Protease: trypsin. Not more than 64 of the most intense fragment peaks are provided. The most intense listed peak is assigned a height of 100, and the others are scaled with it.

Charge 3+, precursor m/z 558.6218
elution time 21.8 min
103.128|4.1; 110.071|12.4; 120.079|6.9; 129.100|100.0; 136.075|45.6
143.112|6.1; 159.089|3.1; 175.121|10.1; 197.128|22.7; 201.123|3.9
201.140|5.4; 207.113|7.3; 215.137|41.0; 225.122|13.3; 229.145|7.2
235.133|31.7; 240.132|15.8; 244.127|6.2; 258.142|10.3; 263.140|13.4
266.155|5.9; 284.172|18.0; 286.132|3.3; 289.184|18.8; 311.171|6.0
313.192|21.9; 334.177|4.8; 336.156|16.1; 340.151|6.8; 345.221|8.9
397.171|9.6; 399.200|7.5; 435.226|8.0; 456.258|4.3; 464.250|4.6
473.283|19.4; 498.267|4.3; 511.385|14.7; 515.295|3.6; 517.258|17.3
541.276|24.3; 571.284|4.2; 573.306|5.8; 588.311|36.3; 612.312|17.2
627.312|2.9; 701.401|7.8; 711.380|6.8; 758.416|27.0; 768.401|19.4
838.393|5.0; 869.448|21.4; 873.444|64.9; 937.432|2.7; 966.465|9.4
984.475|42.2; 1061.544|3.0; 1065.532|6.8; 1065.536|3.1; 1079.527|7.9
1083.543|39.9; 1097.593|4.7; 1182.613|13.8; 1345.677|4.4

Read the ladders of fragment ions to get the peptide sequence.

Neutral precursor mass: 1672.844 Da, from m/z 558.6218 at charge 3+.

y ladder, starting at 19.018 for water plus a proton, read from the C-terminus:
y2 284.172: +265.154 = a gap that may be H + K (this step gives no order)
y3 399.200: +115.028 = D
y4 498.267: +99.067 = V
y5 612.312: +114.045 = N
y6 711.380: +99.068 = V
y7 768.401: +57.021 = G
y8 869.448: +101.047 = T
y9 984.475: +115.027 = D
y10 1083.543: +99.068 = V
y11 1182.613: +99.070 = V
y12 1345.677: +163.064 = Y
What is left from the last y ion to MH+: 328.17 = an unresolved gap

The steps fix <328.17>YVVDTGVNVD<265.154>, where a mass stands for residues that they leave open.

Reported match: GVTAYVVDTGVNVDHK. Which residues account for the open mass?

328.17 Da is GVTA, whose residues add up to 328.175.
265.154 Da is HK, whose residues add up to 265.154.
Its calculated mass is 1672.842 Da, and the precursor gives 1672.844.

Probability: 0.99
Peaks accounted for: 284.172 -> y2 +HK, 399.200 -> y3 +D, 498.267 -> y4 +V, 612.312 -> y5 +N, 711.380 -> y6 +V, 768.401 -> y7 +G, 869.448 -> y8 +T, 435.226 -> y8(2+), 984.475 -> y9 +D, 1083.543 -> y10 +V, 1182.613 -> y11 +V, 1345.677 -> y12 +Y, 258.142 -> b3 +GVT, 966.465 -> y9-18, 1065.532 -> y10-18, 240.132 -> b3-18, 311.171 -> b4-18, 573.306 -> b6-18, 129.100 -> a2, 201.123 -> VT internal, 263.140 -> YV internal, 334.177 -> AYV internal, 336.156 -> TAY internal, 110.071 -> immonium H, 136.075 -> immonium Y